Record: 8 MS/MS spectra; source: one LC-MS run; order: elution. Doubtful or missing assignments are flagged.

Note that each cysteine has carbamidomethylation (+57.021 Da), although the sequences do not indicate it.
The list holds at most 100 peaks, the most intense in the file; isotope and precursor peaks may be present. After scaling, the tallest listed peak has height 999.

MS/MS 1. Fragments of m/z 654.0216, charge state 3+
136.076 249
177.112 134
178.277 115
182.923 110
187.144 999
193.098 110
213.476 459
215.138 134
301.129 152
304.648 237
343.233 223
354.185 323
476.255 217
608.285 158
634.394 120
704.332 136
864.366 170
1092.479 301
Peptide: HYLGHVMVNGPTTPIPVK
Assignment confidence: 0.85
Runners-up: something else (prob. 0.15)
Mass error: +1.5 ppm
Protein: Pyruvate carboxylase, mitochondrial (PC, P11498)
Fragment assignments:
mz,ion
343.233,y3
301.129,b2
608.285,b5
304.648,b5(2+)
354.185,b6(2+)
704.332,b13(2+)
136.076,immonium Y

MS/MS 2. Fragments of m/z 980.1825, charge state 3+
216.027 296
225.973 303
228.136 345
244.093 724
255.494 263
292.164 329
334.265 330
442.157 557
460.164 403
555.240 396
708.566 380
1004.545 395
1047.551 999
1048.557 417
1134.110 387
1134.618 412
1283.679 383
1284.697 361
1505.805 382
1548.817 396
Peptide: NEESLVFVQ(+0.98)TDK(+42.01)PIYKPEQTVKFR
Assignment confidence: 0.30
Runners-up: NEESLVFVQTDKPIYK(+42.01)PEQTVKFR via the M+1 peak (prob. 0.15); NEESLVFVQTDK(+42.01)PIYKPEQTVKFR via the M+1 peak (prob. 0.10); something else (prob. 0.45)
Fragment assignments (first sequence):
mz,ion
1004.545,y8
1134.110,y18(2+)
1283.679,y21(2+)
244.093,b2
460.164,b4
442.157,b4-H2O
555.240,b5-H2O
292.164,int(YK)
1134.618,y18(2+) 13C

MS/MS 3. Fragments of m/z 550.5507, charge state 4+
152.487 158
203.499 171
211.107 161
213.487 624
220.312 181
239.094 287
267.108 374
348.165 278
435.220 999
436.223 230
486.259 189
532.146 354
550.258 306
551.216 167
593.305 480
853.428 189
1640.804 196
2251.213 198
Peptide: HEVININLKNK(+42.01)PEWFFK via the M+1 peak
Assignment confidence: 0.30
Runners-up: HEVININLK(+42.01)NKPEWFFK via the M+1 peak (prob. 0.30); something else (prob. 0.40)
Same sequence; the site is what is uncertain.
Fragment assignments (first sequence):
mz,ion
853.428,y6
267.108,b2
593.305,b5
348.165,b3-H2O

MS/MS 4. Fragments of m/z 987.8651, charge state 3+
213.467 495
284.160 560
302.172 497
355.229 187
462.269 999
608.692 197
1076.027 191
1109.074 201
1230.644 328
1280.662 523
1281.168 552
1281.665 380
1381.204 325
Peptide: SITVTQDEGIRPSTTMEGLAKLK(+42.01)PAFK via the M+1 peak
Assignment confidence: 0.30
Runners-up: SITVTQDEGIRPSTTMEGLAK(+42.01)LKPAFK via the M+1 peak (prob. 0.30); something else (prob. 0.40)
Same sequence; the site is what is uncertain.
Fragment assignments (first sequence):
mz,ion
462.269,y4
1280.662,y23(2+)
302.172,b3
284.160,b3-H2O
1281.168,y23(2+) 13C
1281.665,y23(2+) 13C2

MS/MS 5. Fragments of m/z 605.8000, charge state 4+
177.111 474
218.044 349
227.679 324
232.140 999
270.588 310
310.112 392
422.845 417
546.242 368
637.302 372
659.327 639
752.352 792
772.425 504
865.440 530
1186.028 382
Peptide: NFHFILFNNVDGHLYELDGR
Assignment confidence: 0.90
Mass error: -0.0 ppm
Protein: Ubiquitin carboxyl-terminal hydrolase isozyme L1 (UCHL1, P09936)
Fragment assignments:
mz,ion
232.140,y2
752.352,y6
865.440,y7
637.302,y11(2+)
546.242,b4
659.327,b5
772.425,b6
310.112,int(DGH)

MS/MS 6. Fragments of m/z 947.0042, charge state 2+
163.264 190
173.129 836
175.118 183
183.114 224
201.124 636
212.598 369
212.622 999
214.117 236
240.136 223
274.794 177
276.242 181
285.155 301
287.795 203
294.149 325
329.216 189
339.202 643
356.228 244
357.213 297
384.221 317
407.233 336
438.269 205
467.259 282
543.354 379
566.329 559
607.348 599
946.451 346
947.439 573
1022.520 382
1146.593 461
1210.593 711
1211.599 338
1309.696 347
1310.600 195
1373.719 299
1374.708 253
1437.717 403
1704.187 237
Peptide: TVVGVGAVGMACAISILM(+15.99)K
Assignment confidence: 0.90
Mass error: +0.3 ppm
Protein: L-lactate dehydrogenase A chain (LDHA, P00338)
Fragment assignments:
mz,ion
294.149,y2
407.233,y3
607.348,y5
1022.520,y9
1210.593,y11
1437.717,y14
201.124,b2
357.213,b4
1146.593,y11-CH4SO
1373.719,y14-CH4SO
183.114,b2-H2O
339.202,b4-H2O
438.269,b5-H2O
566.329,b7-H2O
173.129,a2
329.216,a4
214.117,int(GVG)
285.155,int(GVGA)
1211.599,y11 13C

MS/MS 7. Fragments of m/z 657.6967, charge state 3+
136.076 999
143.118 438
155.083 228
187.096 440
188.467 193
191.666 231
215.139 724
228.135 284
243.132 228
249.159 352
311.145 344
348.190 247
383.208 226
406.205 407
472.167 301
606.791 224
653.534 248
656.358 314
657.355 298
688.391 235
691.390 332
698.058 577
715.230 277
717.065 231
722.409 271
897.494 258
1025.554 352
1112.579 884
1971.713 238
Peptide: ELYIAVGISGAIQHLAGMK
Assignment confidence: 0.90
Mass error: +1.2 ppm
Protein: Electron transfer flavoprotein subunit alpha, mitochondrial (ETFA, P13804)
Fragment assignments:
mz,ion
897.494,y8
1025.554,y10
1112.579,y11
691.390,y14(2+)
243.132,b2
406.205,b3
215.139,a2
228.135,int(AVG)
348.190,int(YIA)
136.076,immonium Y

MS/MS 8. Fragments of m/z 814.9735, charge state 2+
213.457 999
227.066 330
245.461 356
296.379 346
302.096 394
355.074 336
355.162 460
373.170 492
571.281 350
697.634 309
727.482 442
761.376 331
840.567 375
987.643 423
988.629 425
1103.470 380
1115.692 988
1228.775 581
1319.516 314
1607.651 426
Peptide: EDGVLQFLVLLVAGR
Assignment confidence: 0.90
Mass error: +1.7 ppm
Protein: Collagen alpha-3(VI) chain (COL6A3, P12111)
Fragment assignments:
mz,ion
727.482,y7
840.567,y8
987.643,y9
1115.692,y10
1228.775,y11
302.096,b3
227.066,b2-H2O

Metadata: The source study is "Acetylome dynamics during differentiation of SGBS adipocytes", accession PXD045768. The origin of the sample is Homo sapiens. Sample conditions: strain: SGBS; material: differentiating adipocytes (cells); treatment: adipogenic differentiation; extract: acetyl-lysine immunoaffinity enriched peptides. Proteins were subjected to digestion with trypsin. Instrument used: Q Exactive HF.